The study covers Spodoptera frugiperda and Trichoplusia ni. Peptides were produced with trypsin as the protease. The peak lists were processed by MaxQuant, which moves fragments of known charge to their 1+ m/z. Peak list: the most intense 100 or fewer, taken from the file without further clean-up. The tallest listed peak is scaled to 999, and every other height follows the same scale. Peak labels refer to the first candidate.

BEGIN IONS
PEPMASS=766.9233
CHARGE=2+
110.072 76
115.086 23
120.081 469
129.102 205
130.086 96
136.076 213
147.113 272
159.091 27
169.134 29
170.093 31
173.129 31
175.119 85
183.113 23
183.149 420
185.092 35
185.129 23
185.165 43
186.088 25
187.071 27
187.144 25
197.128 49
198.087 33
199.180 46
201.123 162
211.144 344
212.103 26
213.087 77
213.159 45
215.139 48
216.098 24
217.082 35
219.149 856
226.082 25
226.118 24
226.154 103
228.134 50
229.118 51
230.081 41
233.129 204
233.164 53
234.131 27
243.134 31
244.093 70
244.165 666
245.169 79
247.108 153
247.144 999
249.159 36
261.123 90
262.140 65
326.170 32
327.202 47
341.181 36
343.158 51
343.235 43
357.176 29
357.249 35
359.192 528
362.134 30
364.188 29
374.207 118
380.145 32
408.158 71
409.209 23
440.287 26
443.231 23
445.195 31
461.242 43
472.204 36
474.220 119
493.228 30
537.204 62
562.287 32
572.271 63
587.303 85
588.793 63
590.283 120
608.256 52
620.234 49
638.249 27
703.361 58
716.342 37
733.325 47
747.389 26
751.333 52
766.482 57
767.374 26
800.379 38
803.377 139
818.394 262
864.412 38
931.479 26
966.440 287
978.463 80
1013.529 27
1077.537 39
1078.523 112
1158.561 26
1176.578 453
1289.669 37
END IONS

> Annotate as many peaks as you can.
y1 +K 147.113, y2 +P 244.165, y3 +V 343.235, b2 +PY 261.123, b3 +M(+15.99) 408.158, b4 +E 537.204, b5 +T 638.249, b6 +I 751.333, b7 +L 864.412, b8 +N 978.463, b9 +V 1077.537, b11 +LV 1289.669, y1-H2O 129.102, y1-NH3 130.086, y2-H2O 226.154, b5-H2O 620.234, b6-H2O 733.325, b9-CH4SO 1013.529, a2 233.129, int. LNV 327.202, int. ILNV 440.287, imm Y 136.076, a2 iso1 234.131, y2 iso1 245.169

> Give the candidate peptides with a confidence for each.
PYM(+15.99)ETILNVLVPK (high, 99%)

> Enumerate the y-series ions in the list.
y1, y2 and y3.

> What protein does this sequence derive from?
Serine/threonine-protein kinase TOR (SFRICE_000979, A0A2H1WT31, Spodoptera frugiperda), residues 728 to 740 (shared; other genes: 2).

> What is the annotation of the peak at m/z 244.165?
It is y2 at m/z 244.165: the last 2 residues (PK), charge 1+.

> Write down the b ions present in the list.
b2, b3, b4, b5, b6, b7, b8, b9 and b11.